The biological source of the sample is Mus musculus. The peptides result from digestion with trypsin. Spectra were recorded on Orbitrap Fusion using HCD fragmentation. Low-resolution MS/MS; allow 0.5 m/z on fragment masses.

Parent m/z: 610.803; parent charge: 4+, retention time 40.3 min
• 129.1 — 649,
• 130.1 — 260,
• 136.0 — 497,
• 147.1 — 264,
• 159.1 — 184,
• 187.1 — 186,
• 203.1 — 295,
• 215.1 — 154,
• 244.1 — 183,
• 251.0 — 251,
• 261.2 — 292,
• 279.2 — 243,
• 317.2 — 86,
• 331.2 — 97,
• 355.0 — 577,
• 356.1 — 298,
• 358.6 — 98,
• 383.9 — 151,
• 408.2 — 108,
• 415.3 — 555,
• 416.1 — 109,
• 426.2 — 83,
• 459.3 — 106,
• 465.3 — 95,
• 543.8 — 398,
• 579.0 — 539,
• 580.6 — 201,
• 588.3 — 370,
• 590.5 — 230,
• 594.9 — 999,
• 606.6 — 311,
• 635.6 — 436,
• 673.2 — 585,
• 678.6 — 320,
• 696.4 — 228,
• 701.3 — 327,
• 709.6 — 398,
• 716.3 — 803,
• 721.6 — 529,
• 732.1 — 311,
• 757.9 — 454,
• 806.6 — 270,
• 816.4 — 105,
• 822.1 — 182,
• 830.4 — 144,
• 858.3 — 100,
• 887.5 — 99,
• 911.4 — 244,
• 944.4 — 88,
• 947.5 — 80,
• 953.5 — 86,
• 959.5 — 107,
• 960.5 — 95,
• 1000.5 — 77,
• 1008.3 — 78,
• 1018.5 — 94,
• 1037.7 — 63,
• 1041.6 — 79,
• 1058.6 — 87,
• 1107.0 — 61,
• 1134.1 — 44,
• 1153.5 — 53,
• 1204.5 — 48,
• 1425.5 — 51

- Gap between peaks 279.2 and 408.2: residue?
  Peak-to-peak difference 129.0; matches glutamate (E), residue mass 129.0.

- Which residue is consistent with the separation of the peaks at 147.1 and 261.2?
  The separation is 114.1, consistent with asparagine (N) at residue mass 114.0.

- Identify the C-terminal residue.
  Lysine, i.e. K.

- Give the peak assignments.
  y(1)-H2O (129.1); y(1) (147.1); y(2)-NH3 (244.1); a(2) (251.0); y(2) (261.2); b(2) (279.2); y(6)²⁺ (358.6); b(3) (408.2); y(7)²⁺ (415.3); y(4) (459.3); y(10)²⁺ (580.6); y(5) (588.3); precursor-H2O⁴⁺ (606.6); y(17)³⁺ (678.6); y(6) (716.3); y(18)³⁺ (721.6); b(13)²⁺ (806.6); y(8) (944.4); y(17)-H2O²⁺ (1008.3); y(9) (1058.6); b(9) (1153.5)

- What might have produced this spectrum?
  MM[+15.9949]EIM[+15.9949]TREVQTNDLKEVVNK
Conf.: 0.90
Not ruled out: M[+15.9949]MEIM[+15.9949]TREVQTNDLKEVVNK (0.05)
These differ only in where the modification sits.

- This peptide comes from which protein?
  Small ribosomal subunit protein eS1 (Rps3a, P97351), residues 168 to 187; the same sequence is also encoded elsewhere (other genes: 1).

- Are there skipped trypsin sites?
  missed=2; after R7 and K15.

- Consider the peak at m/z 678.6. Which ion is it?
  That's y(17)³⁺ at m/z 678.6, in other words the last 17 residues (IMTREVQTNDLKEVVNK), charge 3+.